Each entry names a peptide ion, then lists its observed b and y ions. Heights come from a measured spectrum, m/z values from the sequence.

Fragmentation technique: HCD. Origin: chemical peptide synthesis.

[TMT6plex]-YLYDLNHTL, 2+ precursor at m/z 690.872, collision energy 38
132.102: 20 y1
233.150: 80 y2
370.208: 100 y3
393.234: 270 b1
484.251: 20 y4
506.318: 280 b2
574.801: 90 b7^2+
597.336: 10 y5
625.324: 80 b8^2+
669.381: 150 b3
784.408: 999 b4
897.492: 350 b5
1011.535: 599 b6

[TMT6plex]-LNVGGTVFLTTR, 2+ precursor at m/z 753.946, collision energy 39
175.119: 689 y1
276.167: 170 y2
343.254: 879 b1
457.297: 999 b2
490.298: 130 y4
556.366: 330 b3
613.387: 190 b4
637.367: 150 y5
670.409: 170 b5
736.435: 130 y6
771.456: 719 b6
837.483: 60 y7
870.525: 729 b7
894.504: 120 y8
951.526: 709 y9
1017.593: 509 b8
1050.594: 300 y10
1130.677: 150 b9
1164.637: 769 y11
1231.725: 50 b10
1332.772: 160 b11

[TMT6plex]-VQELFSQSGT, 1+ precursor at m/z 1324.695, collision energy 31
329.239: 280 b1
457.297: 340 b2
479.210: 10 y5
586.340: 999 b3
699.424: 979 b4
846.492: 779 b5
933.524: 380 b6
996.463: 10 y9
1061.583: 290 b7
1148.615: 190 b8
1205.636: 90 b9

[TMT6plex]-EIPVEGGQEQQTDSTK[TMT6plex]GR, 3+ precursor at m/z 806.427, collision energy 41
175.119: 60 y1
232.140: 50 y2
295.203: 10 y3^2+
345.727: 20 y4^2+
359.213: 999 b1
389.243: 270 y5^2+
446.756: 10 y6^2+
472.297: 549 b2
497.280: 20 y7^2+
561.309: 20 y8^2+
569.350: 60 b3
589.398: 20 y3
625.339: 40 y9^2+
668.418: 170 b4
689.860: 20 y10^2+
777.478: 180 y5
782.400: 10 y12^2+
797.461: 100 b5
810.911: 60 y13^2+
854.482: 40 b6
892.505: 40 y6
911.504: 50 b7
924.966: 10 y15^2+
973.492: 110 y16^2+
993.553: 50 y7
1030.035: 10 y17^2+
1039.562: 20 b8
1121.611: 40 y8
1168.605: 20 b9
1249.670: 20 y9
1378.712: 10 y10

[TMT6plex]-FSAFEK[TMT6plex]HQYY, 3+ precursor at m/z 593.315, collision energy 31
182.081: 80 y1
345.145: 50 y2
377.239: 20 b1
464.271: 30 b2
473.203: 10 y3
484.264: 20 y5^2+
535.308: 120 b3
584.842: 999 b6^2+
610.262: 40 y4
653.371: 859 b7^2+
682.376: 90 b4
701.354: 10 y9^2+
717.401: 140 b8^2+
811.419: 130 b5
967.520: 20 y5

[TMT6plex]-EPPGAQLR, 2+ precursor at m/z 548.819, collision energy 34
175.119: 230 y1
288.203: 20 y2
321.190: 70 y6^2+
359.213: 490 b1
369.716: 100 y7^2+
416.262: 10 y3
456.266: 80 b2
487.299: 20 y4
544.320: 50 y5
610.340: 160 b4
641.373: 150 y6
681.377: 140 b5
738.426: 999 y7
809.435: 130 b6
922.520: 40 b7

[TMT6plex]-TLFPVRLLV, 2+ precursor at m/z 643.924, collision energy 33
231.170: 190 y2
331.218: 529 b1
444.302: 460 b2
472.300: 839 b6^2+
500.355: 40 y4
528.842: 310 b7^2+
585.384: 909 b8^2+
591.370: 999 b3
696.477: 500 y6
787.492: 130 b5
843.545: 330 y7
956.629: 310 y8

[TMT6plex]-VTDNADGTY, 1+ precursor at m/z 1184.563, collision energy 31
329.239: 410 b1
430.286: 170 b2
545.313: 899 b3
659.356: 400 b4
730.393: 260 b5
845.420: 999 b6
902.442: 200 b7
1003.489: 190 b8

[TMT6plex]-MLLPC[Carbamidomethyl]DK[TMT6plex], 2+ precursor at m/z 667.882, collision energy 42
361.211: 999 b1
374.697: 40 y4^2+
376.276: 589 y1
474.295: 849 b2
491.303: 90 y2
587.379: 280 b3
651.333: 70 y3
748.386: 480 y4
861.470: 60 y5
959.489: 20 b6
974.554: 30 y6

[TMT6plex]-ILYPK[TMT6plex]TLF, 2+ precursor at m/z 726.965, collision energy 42
343.254: 999 b1
456.338: 969 b2
537.360: 120 b5^2+
587.884: 80 b6^2+
619.402: 500 b3
644.426: 20 b7^2+
716.454: 10 b4
737.476: 70 y4
834.529: 649 y5
997.592: 120 y6
1110.676: 80 y7

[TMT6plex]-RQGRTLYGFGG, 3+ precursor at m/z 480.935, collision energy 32
133.061: 400 y2
193.639: 30 b1^2+
280.129: 50 y3
364.230: 20 b4^2+
386.271: 20 b1
414.754: 10 b5^2+
471.296: 40 b6^2+
552.827: 110 b7^2+
571.351: 10 b3
581.338: 999 b8^2+
654.872: 330 b9^2+
683.383: 130 b10^2+
927.468: 20 y9
1055.527: 20 y10

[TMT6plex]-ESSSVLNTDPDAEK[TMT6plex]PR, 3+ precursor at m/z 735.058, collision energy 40
175.119: 150 y1
272.172: 210 y2
315.218: 150 y3^2+
359.213: 230 b1
379.740: 20 y4^2+
415.258: 819 y5^2+
446.245: 140 b2
472.772: 40 y6^2+
521.298: 999 y7^2+
533.277: 210 b3
620.309: 829 b4
629.335: 10 y9^2+
629.430: 100 y3
719.377: 649 b5
742.899: 10 y11^2+
758.472: 40 y4
829.509: 300 y5
832.461: 250 b6
944.536: 80 y6
946.504: 120 b7
1041.589: 460 y7
1047.552: 20 b8
1156.616: 40 y8
1162.579: 160 b9
1257.664: 30 y9
1371.707: 40 y10
1484.791: 10 y11

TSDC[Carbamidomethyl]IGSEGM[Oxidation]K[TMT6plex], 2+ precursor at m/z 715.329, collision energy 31
189.087: 20 b2
304.114: 80 b3
376.276: 130 y1
464.145: 210 b4
483.760: 50 y7^2+
523.311: 40 y2
563.775: 60 y8^2+
577.229: 70 b5
580.333: 320 y3
621.289: 20 y9^2+
709.375: 200 y4
796.407: 210 y5
853.429: 999 y6
966.513: 160 y7
1126.543: 20 y8
1241.570: 20 y9

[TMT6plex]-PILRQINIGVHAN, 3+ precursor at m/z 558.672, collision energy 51
133.061: 310 y1
204.098: 60 y2
327.223: 30 b1
341.157: 90 y3
355.250: 220 b4^2+
419.279: 170 b5^2+
440.307: 420 b2
475.821: 160 b6^2+
532.843: 999 b7^2+
553.391: 280 b3
589.385: 150 b8^2+
617.895: 440 b9^2+
709.492: 90 b4
837.551: 30 b5
950.635: 40 b6
1064.678: 140 b7
1234.783: 70 b9